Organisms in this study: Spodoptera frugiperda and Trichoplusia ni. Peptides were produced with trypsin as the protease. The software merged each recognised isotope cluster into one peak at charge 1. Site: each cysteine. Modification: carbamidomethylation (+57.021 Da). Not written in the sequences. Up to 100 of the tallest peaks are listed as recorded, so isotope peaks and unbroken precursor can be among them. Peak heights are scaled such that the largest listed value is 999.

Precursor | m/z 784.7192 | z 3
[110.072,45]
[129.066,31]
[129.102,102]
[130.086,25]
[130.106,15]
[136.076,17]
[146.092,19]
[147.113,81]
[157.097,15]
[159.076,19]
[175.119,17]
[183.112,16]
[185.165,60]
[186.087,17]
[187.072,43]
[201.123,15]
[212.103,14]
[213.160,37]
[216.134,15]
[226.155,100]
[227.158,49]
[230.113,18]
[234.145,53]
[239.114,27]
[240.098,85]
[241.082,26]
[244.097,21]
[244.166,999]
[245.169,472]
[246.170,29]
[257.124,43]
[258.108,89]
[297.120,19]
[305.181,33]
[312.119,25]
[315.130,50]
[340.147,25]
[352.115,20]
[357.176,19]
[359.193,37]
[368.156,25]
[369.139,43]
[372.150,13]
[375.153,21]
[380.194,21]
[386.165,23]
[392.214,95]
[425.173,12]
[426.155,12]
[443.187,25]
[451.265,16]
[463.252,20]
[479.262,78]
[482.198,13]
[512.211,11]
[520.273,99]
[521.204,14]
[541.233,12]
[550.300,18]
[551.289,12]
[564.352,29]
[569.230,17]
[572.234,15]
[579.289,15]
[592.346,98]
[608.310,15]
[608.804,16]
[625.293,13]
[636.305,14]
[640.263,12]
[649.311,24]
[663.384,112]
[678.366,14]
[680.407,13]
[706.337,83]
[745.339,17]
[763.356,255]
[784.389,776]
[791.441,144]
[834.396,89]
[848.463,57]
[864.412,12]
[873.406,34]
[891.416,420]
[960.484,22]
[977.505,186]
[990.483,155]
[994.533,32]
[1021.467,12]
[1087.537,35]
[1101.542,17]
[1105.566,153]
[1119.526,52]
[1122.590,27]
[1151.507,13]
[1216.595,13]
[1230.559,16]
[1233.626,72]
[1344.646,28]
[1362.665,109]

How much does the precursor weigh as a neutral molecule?
Using (m/z − 1.00728) × 3, the mass is 2351.136 Da.

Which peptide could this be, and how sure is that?
IVEHLAQGEQQEVGAGGEGASASK [99%]

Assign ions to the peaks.
110.072  Imm-H
129.066  int GA
129.102  y1-H2O
130.086  y1-NH3
130.106  y1-H2O isotope
147.113  y1
157.097  int VG
159.076  int AS
185.165  a2
186.087  int QG
187.072  int GE
212.103  int ASA-H2O
213.160  b2
216.134  y2-H2O
230.113  int ASA
234.145  y2
240.098  int EQ-H2O
257.124  int QQ
258.108  int EQ
297.120  int QGE-H2O
305.181  y3
315.130  int QGE
357.176  int QEV
368.156  int EQQ-H2O
380.194  int EHL
386.165  int EQQ
392.214  y4
443.187  int QGEQ
451.265  a4
463.252  y5
479.262  b4
520.273  y6
564.352  a5
592.346  b5
608.310  b11-H2O++
608.804  b11-NH3++
649.311  y7
663.384  b6
706.337  y8
763.356  y9
791.441  b7
834.396  y10
848.463  b8
873.406  y11-H2O
891.416  y11
960.484  b9-NH3
977.505  b9
990.483  y12
1105.566  b10
1119.526  y13
1216.595  b11-NH3
1230.559  y14-NH3
1233.626  b11
1344.646  b12-H2O
1362.665  b12

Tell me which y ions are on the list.
y1, y2, y3, y4, y5, y6, y7, y8, y9, y10, y11, y12 and y13.

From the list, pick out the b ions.
b2, b4, b5, b6, b7, b8, b9, b10, b11 and b12.